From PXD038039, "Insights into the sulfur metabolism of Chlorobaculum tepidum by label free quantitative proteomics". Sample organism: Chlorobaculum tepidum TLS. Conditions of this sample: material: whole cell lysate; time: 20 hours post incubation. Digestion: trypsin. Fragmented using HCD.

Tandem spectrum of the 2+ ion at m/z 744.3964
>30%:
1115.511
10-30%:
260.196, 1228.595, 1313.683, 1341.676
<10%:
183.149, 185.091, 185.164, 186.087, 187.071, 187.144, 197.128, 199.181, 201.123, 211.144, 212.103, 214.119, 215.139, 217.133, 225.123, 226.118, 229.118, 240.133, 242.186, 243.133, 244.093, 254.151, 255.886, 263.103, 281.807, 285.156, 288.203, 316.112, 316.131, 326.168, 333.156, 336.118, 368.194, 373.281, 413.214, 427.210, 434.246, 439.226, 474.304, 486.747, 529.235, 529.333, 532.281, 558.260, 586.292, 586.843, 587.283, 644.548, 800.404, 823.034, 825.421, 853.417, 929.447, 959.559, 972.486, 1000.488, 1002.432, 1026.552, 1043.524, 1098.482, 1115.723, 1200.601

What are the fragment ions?
260.196,y2
373.281,y3
959.559,y8
586.843,y10^2+
187.071,b2
316.112,b3
529.235,b5
853.417,b8
427.210,b8^2+
1000.488,b9
1115.511,b10
558.260,b10^2+
1228.595,b11
1341.676,b12
242.186,y2-18
1098.482,b10-17
825.421,a8
972.486,a9
1200.601,a11
1313.683,a12
201.123,DI-28 internal
212.103,PN internal
229.118,DI internal
263.103,FD internal
587.283,PNIFD internal

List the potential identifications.
GEEGRPNIFDIIK
Certainty: near certain, 99%

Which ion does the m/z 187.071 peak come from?
Peak m/z 187.071 -> b2: the first 2 residues (GE), charge 1+.

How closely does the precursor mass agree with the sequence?
The expected m/z is 744.3963, making the error +0.2 ppm.

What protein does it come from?
Carbamoyl-phosphate synthase, large subunit (carB2, Q8KC34), residues 536 to 548.

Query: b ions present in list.
b2, b3, b5, b8, b9, b10, b11 and b12.